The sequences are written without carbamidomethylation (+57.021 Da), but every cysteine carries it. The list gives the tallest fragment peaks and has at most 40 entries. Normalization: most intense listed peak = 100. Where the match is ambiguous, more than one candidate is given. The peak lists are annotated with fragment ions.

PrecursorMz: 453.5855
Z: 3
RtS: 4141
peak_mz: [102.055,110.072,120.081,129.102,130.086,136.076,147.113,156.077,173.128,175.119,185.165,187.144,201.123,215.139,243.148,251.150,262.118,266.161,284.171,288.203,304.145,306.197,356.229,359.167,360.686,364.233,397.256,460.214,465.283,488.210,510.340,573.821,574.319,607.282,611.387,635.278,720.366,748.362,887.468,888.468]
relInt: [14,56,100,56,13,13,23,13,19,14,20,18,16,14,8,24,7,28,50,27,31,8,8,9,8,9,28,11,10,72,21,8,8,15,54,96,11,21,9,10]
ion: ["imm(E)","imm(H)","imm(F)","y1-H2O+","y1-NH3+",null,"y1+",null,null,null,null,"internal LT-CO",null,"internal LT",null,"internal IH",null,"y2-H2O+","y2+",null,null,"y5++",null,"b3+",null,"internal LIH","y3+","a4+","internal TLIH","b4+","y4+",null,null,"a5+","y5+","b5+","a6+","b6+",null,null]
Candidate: SRDEFLTLIHK
How sure: 99%
Mods: none; Formula: C61H99N17O18; Monoisotopic mass: 1357.7354 Da; Cleavages seen: 8 of 10; Protein: GTP cyclohydrolase 1 (NEMVEDRAFT_v1g199909, A7RNY6); Precursor neutral mass: 1357.735 Da

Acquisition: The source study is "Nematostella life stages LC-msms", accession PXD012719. Species: Nematostella vectensis. The peptides result from digestion with trypsin. Precursors were fragmented using HCD; instrument: Q Exactive.